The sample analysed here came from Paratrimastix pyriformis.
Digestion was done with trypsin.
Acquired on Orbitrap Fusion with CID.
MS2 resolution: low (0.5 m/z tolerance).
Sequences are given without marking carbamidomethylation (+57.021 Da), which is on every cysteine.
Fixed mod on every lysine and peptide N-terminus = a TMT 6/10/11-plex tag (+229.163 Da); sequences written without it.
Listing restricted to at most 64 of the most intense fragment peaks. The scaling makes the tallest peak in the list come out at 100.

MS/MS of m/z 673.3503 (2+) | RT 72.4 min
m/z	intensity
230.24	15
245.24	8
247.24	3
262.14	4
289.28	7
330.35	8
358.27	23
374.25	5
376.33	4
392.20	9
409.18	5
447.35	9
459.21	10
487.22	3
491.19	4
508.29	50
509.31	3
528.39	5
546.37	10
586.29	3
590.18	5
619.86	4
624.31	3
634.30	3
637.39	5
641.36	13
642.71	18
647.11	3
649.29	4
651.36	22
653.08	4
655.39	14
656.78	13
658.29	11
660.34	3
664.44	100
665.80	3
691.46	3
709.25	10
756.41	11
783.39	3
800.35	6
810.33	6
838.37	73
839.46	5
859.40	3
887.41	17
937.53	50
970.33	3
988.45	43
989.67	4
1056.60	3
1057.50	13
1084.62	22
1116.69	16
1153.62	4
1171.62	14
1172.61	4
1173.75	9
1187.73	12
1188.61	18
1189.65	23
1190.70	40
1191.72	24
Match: QTSYEVFSR
Est. probability: 99%
Formula: C57[13C]4H93N14[15N]O19; Monoisotopic mass: 1344.6877 Da; Share of listed intensity explained: 58%; Backbone bonds with an ion: 8 of 8; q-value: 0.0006; Protein: Armadillo-type fold (PAPYR_6159, A0ABQ8UIE4); Protein positions: 632-640; Organism: Paratrimastix pyriformis; Measured neutral mass: 1344.686 Da; Order not fixed by the main ion series: none
Explained peaks: y2 = 262.14 | a1 = 330.35 | b1 = 358.27 | y3-NH3 = 392.20 | y3 = 409.18 | b2 = 459.21 | y4-NH3 = 491.19 | y4 = 508.29 | y4 iso1 = 509.31 | b3-H2O = 528.39 | b3 = 546.37 | y5 = 637.39 | precursor-H2O++ = 664.44 | b4-H2O = 691.46 | b4 = 709.25 | y6-NH3 = 783.39 | y6 = 800.35 | b5 = 838.37 | b5 iso1 = 839.46 | y7 = 887.41 | b6 = 937.53 | y8 = 988.45 | a7 = 1056.60 | b7 = 1084.62 | b8-H2O = 1153.62 | b8 = 1171.62 | b8 iso1 = 1172.61